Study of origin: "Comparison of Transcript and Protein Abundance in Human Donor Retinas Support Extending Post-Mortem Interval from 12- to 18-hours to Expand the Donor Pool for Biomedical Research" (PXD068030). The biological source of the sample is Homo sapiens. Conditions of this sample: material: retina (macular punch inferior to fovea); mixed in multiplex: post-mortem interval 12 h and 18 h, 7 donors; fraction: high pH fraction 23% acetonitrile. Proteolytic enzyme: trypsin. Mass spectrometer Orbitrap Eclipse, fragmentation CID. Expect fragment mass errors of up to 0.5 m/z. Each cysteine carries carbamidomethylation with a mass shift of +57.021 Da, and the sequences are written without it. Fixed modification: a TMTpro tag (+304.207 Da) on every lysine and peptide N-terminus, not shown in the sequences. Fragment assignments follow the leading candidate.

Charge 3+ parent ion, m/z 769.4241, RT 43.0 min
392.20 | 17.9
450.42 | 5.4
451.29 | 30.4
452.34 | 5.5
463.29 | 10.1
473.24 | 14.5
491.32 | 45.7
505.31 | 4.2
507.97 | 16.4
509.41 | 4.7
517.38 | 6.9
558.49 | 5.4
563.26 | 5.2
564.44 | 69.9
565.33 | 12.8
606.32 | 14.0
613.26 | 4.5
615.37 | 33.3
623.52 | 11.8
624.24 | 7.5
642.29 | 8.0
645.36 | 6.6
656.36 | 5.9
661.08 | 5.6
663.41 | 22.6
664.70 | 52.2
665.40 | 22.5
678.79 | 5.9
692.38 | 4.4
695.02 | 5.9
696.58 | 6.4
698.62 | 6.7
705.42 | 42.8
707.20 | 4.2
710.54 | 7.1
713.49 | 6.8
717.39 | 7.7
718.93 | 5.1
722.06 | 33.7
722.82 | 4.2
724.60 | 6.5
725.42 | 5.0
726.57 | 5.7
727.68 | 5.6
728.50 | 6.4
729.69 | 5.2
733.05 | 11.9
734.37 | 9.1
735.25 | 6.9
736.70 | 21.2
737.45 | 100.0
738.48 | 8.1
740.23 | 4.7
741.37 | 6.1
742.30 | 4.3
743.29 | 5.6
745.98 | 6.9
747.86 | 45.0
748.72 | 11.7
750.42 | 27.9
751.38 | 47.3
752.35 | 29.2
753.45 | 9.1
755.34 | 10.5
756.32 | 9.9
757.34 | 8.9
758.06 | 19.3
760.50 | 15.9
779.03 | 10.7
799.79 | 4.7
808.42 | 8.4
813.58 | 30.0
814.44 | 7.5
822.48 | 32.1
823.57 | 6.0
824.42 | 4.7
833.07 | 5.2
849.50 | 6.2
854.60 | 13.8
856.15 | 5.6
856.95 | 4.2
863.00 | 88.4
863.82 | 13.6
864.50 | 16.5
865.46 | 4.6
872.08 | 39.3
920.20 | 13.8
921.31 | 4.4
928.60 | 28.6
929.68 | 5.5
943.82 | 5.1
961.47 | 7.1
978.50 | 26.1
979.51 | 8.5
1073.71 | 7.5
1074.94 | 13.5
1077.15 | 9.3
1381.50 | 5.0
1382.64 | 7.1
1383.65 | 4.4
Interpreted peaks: 451.29 = y1, 564.44 = y2, 663.41 = y3, 750.42 = y4, 864.50 = y5, 978.50 = y6, 833.07 = y12++, 392.20 = b1, 505.31 = b2, 642.29 = b3, 507.97 = b6++, 615.37 = b8++, 664.70 = b9++, 722.06 = b10++, 779.03 = b11++, 822.48 = b12++, 872.08 = b13++, 928.60 = b14++, 606.32 = b8-H2O++, 813.58 = b12-H2O++, 863.00 = b13-H2O++, 452.34 = y1 isotope, 565.33 = y2 isotope, 865.46 = y5 isotope, 979.51 = y6 isotope
ID: SIHEQDTNVNNSVLK
Reliability: confident
PTMs: only the fixed ones
Formula: C86[13C]14H166N24[15N]4O33
Monoisotopic mass: 2305.2523 Da
Bonds covered: 11 of 14
Precursor neutral mass: 2305.250 Da